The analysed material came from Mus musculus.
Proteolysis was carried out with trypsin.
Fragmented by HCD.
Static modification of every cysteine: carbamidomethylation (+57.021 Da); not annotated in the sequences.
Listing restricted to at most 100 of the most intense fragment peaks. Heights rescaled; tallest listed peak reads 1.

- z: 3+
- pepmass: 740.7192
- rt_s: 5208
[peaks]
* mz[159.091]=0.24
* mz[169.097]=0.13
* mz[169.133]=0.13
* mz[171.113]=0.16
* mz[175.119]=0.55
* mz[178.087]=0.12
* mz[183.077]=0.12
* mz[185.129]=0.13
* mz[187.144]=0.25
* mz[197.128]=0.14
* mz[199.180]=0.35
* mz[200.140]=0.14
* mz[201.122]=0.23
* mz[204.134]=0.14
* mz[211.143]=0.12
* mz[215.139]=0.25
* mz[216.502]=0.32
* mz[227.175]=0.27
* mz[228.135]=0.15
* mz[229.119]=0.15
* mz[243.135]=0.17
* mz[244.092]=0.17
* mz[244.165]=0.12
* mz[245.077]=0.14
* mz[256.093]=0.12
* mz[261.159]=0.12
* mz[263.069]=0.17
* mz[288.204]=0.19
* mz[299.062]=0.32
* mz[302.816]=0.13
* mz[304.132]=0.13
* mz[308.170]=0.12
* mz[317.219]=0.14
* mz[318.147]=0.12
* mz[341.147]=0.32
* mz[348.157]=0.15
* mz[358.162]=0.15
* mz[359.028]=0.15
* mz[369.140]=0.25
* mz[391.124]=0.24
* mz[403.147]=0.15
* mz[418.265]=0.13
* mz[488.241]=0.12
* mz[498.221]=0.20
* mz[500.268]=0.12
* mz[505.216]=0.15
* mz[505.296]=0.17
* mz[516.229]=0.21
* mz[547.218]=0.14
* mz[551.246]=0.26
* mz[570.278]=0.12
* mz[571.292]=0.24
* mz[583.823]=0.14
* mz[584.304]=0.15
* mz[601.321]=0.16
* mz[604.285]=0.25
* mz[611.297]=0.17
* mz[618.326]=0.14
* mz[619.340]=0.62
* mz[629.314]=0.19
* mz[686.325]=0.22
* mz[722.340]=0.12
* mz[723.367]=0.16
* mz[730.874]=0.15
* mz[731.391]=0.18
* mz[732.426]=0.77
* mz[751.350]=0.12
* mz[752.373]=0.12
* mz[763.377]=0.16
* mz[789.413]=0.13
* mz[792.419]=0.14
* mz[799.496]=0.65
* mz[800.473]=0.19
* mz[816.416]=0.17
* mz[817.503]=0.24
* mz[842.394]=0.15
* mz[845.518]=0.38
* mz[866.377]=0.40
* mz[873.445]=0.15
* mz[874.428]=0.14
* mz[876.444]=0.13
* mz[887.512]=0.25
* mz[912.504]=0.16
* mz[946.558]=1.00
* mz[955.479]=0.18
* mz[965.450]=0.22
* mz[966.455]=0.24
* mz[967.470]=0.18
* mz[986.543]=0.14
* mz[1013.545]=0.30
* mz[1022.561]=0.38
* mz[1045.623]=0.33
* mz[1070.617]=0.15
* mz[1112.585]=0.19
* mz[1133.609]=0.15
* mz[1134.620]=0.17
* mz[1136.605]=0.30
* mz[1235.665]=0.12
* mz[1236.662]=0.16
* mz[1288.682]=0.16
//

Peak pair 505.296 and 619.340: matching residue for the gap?
With a residue mass of 114.043, asparagine (N) matches the gap of 114.044.

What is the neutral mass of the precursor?
2219.136 Da, calculated as (m/z − 1.00728) × 3.

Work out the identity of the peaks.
[(201.122, "y4-NH3++"), (204.134, "y2"), (256.093, "b3-H2O"), (304.132, "internal-GVM(+15.99)"), (317.219, "y3"), (358.162, "internal-DEL"), (403.147, "b4"), (418.265, "y4"), (498.221, "b5-H2O"), (505.296, "y5"), (516.229, "b5"), (601.321, "a6"), (611.297, "b6-H2O"), (619.340, "y6"), (629.314, "b6"), (732.426, "y7"), (845.518, "y8"), (946.558, "y9"), (1045.623, "y10")]

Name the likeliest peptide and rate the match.
* GTDELLGVM(+15.99)DQVTIINSTLGK: confident, 99%